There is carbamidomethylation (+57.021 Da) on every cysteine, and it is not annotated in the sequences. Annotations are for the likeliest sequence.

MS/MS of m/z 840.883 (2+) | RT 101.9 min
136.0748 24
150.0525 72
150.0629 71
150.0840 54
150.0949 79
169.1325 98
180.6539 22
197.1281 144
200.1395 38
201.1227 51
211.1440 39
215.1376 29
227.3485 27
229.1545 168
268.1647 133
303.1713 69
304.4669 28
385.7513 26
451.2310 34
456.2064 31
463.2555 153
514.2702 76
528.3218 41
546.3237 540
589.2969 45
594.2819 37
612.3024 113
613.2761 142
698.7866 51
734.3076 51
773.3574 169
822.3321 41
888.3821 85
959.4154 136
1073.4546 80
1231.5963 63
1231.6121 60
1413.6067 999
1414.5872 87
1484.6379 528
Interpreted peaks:
514.2702 y5
773.3574 y8 +GSD
888.3821 y9 +D
959.4154 y10 +A
1073.4546 y11 +N
1413.6067 y14 +PNE
1484.6379 y15 +A
197.1281 b2 +PV
268.1647 b3 +A
698.7866 y14-NH3²⁺
734.3076 y15-NH3²⁺
169.1325 a2
Sequences that fit:
- PVAPNENADGSDNPAGR (90%)
Calculated mass: 1679.7499 Da
Precursor neutral mass: 1679.751 Da
Order not shown by the fragments: P1-V2, P4-E6, G10-D12, N13-R17

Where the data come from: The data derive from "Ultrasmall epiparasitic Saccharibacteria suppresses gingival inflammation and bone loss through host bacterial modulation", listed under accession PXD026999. This sample is of Schaalia odontolytica origin. Experimental condition: material: cell wall; medium: brain heart infusion (BHI) broth; time: 24 h growth; extract: mutanolysin-released cell wall proteins. Digestion was done with trypsin. For these measurements the instrument was Orbitrap Fusion.